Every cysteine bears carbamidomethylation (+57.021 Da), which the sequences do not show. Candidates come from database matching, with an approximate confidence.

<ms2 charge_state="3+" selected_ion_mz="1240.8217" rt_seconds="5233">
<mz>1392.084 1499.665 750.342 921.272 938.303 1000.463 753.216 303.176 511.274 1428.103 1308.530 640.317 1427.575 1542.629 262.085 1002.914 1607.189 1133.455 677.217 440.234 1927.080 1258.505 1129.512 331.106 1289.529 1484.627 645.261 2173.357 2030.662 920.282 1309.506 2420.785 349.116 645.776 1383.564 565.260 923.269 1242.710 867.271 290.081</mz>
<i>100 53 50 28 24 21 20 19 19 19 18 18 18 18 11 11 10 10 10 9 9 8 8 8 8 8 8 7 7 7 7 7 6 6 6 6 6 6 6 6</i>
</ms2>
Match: CTSCEDNAPATSYCVECSEPLCETCVEAHQR
Certainty: 90%
Modified residues: only the fixed ones; Formula: C145H226N44O59S6; Calculated monoisotopic mass: 3719.4361 Da; Precursor mass error: +1.9 ppm; Explained intensity: 76%; Measured neutral mass: 3719.443 Da
Marked peaks: y2 = 303.176 | y3 = 440.234 | y4 = 511.274 | y5 = 640.317 | y8 = 1000.463 | y9 = 1129.512 | y9²⁺ = 565.260 | y10 = 1289.529 | y10²⁺ = 645.261 | y12 = 1499.665 | y12²⁺ = 750.342 | y16²⁺ = 1002.914 | y23²⁺ = 1392.084 | y24²⁺ = 1427.575 | y25²⁺ = 1484.627 | b2 = 262.085 | b3 = 349.116 | b6 = 753.216 | b7 = 867.271 | b8 = 938.303 | y23-NH3²⁺ = 1383.564 | b3-H2O = 331.106 | b8-H2O = 920.282 | b8-NH3 = 921.272 | int(CE) = 290.081

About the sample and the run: Sample origin: Homo sapiens. Recorded for this sample: material: peripheral blood mononuclear cell nuclear extract; treatment: none (nuclear proteome); extract: nuclear extract, FASP digest; method: label-free, SAX fractionation; fraction: SAX pH 4. Peptides were fragmented with HCD.